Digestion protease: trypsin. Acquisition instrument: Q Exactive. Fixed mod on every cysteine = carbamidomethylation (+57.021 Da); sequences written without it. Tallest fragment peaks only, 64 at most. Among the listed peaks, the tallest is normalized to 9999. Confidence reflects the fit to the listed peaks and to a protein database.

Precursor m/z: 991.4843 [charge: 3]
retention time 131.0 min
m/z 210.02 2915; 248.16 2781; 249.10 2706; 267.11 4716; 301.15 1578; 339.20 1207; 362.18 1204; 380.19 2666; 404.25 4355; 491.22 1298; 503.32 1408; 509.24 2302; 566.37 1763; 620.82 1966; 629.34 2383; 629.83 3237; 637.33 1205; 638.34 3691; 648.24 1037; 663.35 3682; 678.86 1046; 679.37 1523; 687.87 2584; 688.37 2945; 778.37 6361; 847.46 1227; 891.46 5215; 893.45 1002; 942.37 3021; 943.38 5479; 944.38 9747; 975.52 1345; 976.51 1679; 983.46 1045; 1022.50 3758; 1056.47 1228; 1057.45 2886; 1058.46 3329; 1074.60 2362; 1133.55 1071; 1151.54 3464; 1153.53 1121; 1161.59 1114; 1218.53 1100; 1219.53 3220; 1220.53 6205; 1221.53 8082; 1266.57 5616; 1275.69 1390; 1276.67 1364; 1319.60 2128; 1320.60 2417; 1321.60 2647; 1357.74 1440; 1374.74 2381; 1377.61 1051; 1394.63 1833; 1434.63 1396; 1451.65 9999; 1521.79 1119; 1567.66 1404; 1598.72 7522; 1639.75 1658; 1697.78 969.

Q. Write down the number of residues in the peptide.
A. 26 residues long.

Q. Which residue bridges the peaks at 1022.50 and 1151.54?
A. Measured gap 129.04 versus residue mass 129.04: a match to glutamate (E).

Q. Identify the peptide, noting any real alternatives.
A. EHLEKPIQVSNVFGQDEMIDCVGVTK
How sure: 99%
Also possible: none close

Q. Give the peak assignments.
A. 248.16 [y2+], 249.10 [b2-H2O+], 267.11 [b2+], 301.15 [internal VSN], 339.20 [internal PIQ], 362.18 [b3-H2O+], 380.19 [b3+], 404.25 [y4+], 491.22 [b4-H2O+], 503.32 [y5+], 509.24 [b4+], 629.34 [b11-H2O++], 629.83 [b11-NH3++], 637.33 [b5+], 638.34 [b11++], 663.35 [y6+], 678.86 [b12-H2O++], 679.37 [b12-H2O++ isotope], 687.87 [b12++], 688.37 [b12++ isotope], 778.37 [y7+], 847.46 [b7+], 891.46 [y8+], 975.52 [b8+], 1022.50 [y9+], 1074.60 [b9+], 1151.54 [y10+], 1266.57 [y11+], 1374.74 [b12+], 1377.61 [y12-NH3+], 1394.63 [y12+], 1434.63 [y13-NH3+], 1451.65 [y13+], 1521.79 [b13+], 1598.72 [y14+], 1697.78 [y15+]